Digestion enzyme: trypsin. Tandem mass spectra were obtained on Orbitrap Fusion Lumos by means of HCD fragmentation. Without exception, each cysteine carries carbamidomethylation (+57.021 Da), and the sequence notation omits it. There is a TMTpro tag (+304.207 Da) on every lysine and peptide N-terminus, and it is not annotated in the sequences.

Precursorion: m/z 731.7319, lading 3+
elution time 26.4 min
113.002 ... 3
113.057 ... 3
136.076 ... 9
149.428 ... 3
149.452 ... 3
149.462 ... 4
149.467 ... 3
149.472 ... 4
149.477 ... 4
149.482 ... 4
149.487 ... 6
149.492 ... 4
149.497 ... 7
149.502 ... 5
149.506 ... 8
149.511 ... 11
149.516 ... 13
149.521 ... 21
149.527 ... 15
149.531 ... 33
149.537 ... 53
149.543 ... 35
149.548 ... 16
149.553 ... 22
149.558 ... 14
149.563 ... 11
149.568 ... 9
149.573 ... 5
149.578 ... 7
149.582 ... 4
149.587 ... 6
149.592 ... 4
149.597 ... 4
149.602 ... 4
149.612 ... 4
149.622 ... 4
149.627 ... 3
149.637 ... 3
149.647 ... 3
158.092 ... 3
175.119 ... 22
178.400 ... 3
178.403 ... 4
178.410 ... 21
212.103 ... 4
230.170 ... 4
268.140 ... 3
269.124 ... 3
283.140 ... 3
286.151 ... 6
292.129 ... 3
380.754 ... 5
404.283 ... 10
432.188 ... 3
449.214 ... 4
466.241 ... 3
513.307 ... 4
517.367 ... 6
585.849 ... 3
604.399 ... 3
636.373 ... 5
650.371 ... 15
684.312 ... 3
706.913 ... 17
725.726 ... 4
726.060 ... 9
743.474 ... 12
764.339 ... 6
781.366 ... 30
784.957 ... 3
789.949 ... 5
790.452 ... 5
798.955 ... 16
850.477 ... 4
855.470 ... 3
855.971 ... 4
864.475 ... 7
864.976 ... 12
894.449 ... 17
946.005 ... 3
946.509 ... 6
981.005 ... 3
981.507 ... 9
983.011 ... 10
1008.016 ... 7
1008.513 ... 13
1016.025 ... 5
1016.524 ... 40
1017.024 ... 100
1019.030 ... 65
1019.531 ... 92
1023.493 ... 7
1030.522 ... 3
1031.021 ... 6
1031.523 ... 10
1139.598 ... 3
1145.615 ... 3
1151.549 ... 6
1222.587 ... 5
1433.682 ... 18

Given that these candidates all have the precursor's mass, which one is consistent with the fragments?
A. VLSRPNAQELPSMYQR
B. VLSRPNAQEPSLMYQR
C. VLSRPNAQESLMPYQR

VLSRPNAQELPSMYQR, listed as A.

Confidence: near certain, 99%
Peaks accounted for: 136.076 = immonium Y, 158.092 = y1-NH3, 175.119 = y1, 283.140 = PNA internal, 286.151 = y2-NH3, 380.754 = b4++, 404.283 = b1, 449.214 = y3-NH3, 466.241 = y3, 513.307 = b7-NH3++, 517.367 = b2, 585.849 = b8++, 604.399 = b3, 650.371 = b9++, 684.312 = y5, 706.913 = b10++, 725.726 = prec-H2O+++, 726.060 = prec-NH3+++, 743.474 = b4-NH3, 764.339 = y6-NH3, 781.366 = y6, 789.949 = b12-H2O++, 790.452 = b12-H2O++ 13C, 798.955 = b12++, 855.470 = b13-H2O++, 855.971 = b13-H2O++ 13C, 864.475 = b13++, 864.976 = b13++ 13C, 894.449 = y7, 946.005 = b14++, 946.509 = b14++ 13C, 1023.493 = y8, 1151.549 = y9, 1222.587 = y10, 1433.682 = y12